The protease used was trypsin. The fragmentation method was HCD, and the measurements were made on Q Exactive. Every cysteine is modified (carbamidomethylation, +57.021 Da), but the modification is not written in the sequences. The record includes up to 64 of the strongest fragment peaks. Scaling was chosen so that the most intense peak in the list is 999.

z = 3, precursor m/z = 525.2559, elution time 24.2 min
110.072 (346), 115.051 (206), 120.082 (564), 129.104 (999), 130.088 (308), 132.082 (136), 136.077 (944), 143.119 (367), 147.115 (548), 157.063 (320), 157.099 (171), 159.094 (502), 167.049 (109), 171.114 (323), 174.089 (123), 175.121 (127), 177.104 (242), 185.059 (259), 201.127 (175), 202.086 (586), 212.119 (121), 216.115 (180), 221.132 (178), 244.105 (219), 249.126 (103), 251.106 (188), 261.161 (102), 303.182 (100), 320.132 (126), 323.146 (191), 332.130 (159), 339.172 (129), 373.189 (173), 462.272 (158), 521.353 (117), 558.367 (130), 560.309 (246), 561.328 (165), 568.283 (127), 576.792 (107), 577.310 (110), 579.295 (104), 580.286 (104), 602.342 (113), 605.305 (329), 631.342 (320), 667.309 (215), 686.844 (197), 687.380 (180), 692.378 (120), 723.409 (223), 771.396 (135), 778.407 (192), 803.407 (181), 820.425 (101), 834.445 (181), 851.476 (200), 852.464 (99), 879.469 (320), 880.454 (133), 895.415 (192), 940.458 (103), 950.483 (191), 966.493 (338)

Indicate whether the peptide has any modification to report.
No modification to report.

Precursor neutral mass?
1572.746 Da, which is the difference m/z − 1.00728 multiplied by 3.

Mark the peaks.
147.115 (y1), 521.353 (y4), 723.409 (y6), 851.476 (y7), 966.493 (y8), 576.792 (y9++), 605.305 (y10++), 686.844 (y11++), 202.086 (b2), 129.104 (y1-H2O), 130.088 (y1-NH3), 834.445 (y7-NH3), 568.283 (y9-NH3++), 185.059 (b2-NH3), 174.089 (a2), 120.082 (imm. F), 136.077 (imm. Y), 159.094 (imm. W)

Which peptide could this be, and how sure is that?
SNYGWDQSDKFVK
Confidence: 99%
Other possibilities: -

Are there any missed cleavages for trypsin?
1, on the C-terminal side of K10.

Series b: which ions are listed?
b2.